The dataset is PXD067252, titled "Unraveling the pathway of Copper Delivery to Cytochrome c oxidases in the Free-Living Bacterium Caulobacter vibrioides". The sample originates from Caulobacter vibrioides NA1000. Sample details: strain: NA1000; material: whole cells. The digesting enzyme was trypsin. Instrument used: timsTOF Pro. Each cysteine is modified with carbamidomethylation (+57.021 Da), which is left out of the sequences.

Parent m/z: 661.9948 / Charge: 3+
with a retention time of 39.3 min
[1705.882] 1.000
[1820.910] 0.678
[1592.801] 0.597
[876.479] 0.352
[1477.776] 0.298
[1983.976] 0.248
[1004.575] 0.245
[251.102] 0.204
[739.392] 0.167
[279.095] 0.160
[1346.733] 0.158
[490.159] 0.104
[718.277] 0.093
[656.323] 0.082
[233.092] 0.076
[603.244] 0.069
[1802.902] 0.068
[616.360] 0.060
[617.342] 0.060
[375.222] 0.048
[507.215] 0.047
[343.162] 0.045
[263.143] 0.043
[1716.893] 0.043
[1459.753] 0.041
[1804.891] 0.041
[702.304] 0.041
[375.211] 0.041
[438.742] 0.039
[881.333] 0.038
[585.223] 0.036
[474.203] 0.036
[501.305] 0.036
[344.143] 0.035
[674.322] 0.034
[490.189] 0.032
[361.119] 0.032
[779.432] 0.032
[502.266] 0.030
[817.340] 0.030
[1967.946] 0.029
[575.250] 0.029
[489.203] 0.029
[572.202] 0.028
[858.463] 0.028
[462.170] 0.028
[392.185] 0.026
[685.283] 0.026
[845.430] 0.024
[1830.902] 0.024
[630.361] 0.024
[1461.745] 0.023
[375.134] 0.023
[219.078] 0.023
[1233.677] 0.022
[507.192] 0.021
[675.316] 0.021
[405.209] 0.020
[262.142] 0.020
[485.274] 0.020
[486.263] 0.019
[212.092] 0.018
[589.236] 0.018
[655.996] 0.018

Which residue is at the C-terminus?
The residue is lysine (K).

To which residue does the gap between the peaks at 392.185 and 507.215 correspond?
The distance between the peaks is 115.030, which fits the residue mass of aspartate (D), 115.027.

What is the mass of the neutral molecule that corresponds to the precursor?
1982.963 Da, where the mass equals 3 times (m/z − 1.00728).

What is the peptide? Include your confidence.
- YDLDMNEVKPYLQLDK (99%)

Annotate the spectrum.
y14	1705.882
y15	1820.910
y13	1592.801
y7	876.479
y12	1477.776
precursor	1983.976
y8	1004.575
a2	251.102
y12^2+	739.392
b2	279.095
y11	1346.733
internal-DMNE	490.159
precursor-NH3^3+	656.323
y15-H2O	1802.902
y5	616.360
y3	375.222
b4	507.215
internal-NEV	343.162
y12-H2O	1459.753
y7^2+	438.742
b7	881.333
internal-LDMN	474.203
internal-DLD	344.143
internal-DMN	361.119
y6	779.432
internal-PYLQ	502.266
b4-H2O	489.203
y7-H2O	858.463
b3	392.185
internal-MNE	375.134
y2	262.142
y4-H2O	485.274
y4-NH3	486.263
precursor-H2O^3+	655.996